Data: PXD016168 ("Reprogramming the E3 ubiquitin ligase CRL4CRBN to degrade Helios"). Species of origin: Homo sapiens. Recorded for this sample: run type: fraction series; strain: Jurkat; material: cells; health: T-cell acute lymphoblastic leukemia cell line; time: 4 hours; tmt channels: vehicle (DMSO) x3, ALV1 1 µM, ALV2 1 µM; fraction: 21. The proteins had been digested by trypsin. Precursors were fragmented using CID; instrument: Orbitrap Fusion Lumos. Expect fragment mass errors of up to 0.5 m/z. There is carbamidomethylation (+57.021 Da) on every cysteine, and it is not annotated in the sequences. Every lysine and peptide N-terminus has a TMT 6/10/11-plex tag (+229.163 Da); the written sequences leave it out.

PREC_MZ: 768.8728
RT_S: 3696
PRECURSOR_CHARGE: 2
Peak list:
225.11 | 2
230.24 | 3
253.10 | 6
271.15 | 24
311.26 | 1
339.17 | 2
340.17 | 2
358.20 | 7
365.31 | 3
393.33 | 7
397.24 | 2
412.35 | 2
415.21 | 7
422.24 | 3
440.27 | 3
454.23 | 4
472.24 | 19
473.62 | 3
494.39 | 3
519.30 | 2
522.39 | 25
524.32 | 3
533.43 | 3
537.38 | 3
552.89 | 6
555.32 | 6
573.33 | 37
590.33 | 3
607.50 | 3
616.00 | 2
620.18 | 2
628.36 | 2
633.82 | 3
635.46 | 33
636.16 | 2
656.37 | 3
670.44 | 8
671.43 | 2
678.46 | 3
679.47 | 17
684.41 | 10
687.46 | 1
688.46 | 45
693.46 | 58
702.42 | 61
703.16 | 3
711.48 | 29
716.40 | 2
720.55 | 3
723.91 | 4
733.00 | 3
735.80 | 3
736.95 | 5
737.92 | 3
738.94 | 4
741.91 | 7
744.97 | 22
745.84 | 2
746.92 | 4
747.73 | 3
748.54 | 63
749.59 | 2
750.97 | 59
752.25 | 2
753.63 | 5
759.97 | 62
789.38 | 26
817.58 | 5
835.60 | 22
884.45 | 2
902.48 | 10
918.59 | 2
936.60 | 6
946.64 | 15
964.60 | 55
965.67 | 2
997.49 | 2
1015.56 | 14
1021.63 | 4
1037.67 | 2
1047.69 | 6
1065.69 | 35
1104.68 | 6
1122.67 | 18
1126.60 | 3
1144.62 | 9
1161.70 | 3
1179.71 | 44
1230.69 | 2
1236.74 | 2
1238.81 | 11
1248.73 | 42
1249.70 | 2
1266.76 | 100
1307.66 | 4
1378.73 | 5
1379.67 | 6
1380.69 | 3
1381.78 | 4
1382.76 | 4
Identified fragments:
| m/z | ion |
|---|---|
| 271.15 | y2 |
| 358.20 | y3 |
| 415.21 | y4 |
| 472.24 | y5 |
| 573.33 | y6 |
| 702.42 | y7 |
| 789.38 | y8 |
| 902.48 | y9 |
| 1015.56 | y10 |
| 1144.62 | y11 |
| 393.33 | b1 |
| 522.39 | b2 |
| 635.46 | b3 |
| 748.54 | b4 |
| 835.60 | b5 |
| 964.60 | b6 |
| 1065.69 | b7 |
| 1122.67 | b8 |
| 1179.71 | b9 |
| 1266.76 | b10 |
| 253.10 | y2-H2O |
| 340.17 | y3-H2O |
| 454.23 | y5-H2O |
| 555.32 | y6-H2O |
| 684.41 | y7-H2O |
| 884.45 | y9-H2O |
| 997.49 | y10-H2O |
| 1126.60 | y11-H2O |
| 817.58 | b5-H2O |
| 946.64 | b6-H2O |
| 1047.69 | b7-H2O |
| 1104.68 | b8-H2O |
| 1161.70 | b9-H2O |
| 1248.73 | b10-H2O |
| 365.31 | a1 |
| 494.39 | a2 |
| 607.50 | a3 |
| 720.55 | a4 |
| 936.60 | a6 |
| 1037.67 | a7 |
| 1238.81 | a10 |
| 759.97 | precursor-H2O++ |
| 749.59 | b4 M+1 |
| 965.67 | b6 M+1 |
Hits: {"YELISETGGSHD": 0.99}
Theoretical neutral mass: 1535.7307 Da
Mass error: +0.3 ppm
Matched intensity: 68%
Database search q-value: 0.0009
Observed mass: 1535.731 Da
Peptide ends: one end was not made by the enzyme
Residues whose order the peaks leave open: H11-D12